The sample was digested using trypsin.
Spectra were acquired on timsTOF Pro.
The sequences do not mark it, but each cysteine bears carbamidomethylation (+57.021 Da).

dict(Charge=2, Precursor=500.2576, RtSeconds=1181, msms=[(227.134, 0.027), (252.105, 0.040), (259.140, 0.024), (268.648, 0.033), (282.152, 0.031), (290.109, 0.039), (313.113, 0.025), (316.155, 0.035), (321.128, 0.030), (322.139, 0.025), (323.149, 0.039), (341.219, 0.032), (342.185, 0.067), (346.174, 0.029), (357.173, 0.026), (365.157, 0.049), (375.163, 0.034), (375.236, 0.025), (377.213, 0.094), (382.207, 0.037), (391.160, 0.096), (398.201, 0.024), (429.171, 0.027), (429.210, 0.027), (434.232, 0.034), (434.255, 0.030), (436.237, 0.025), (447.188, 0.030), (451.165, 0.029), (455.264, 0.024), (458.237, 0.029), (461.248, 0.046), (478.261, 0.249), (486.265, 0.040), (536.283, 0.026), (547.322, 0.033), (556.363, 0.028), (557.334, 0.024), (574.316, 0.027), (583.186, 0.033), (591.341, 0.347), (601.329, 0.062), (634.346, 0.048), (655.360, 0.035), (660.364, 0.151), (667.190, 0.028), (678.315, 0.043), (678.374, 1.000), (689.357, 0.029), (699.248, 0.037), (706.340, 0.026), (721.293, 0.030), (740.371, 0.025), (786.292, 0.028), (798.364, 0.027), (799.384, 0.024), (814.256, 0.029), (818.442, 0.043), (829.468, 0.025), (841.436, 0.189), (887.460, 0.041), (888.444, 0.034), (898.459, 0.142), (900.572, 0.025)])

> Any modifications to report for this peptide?
No.

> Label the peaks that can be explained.
  678.374 y6
  591.341 y5
  478.261 y4
  841.436 y7
  660.364 y6-H2O
  898.459 y8
  391.160 b4-H2O
  377.213 y3
  574.316 y5-NH3
  706.340 b7-H2O
  322.139 b3
  259.140 y2-NH3

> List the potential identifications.
TGYSITTTR, 99%

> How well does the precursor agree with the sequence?
The calculated m/z equals 500.2589; accordingly, the error equals -2.6 ppm.

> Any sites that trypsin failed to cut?
Missed sites: 0.

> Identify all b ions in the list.
b3.

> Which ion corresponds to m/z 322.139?
The signal at m/z 322.139 corresponds to b3, namely the first 3 residues (TGY), charge 1+.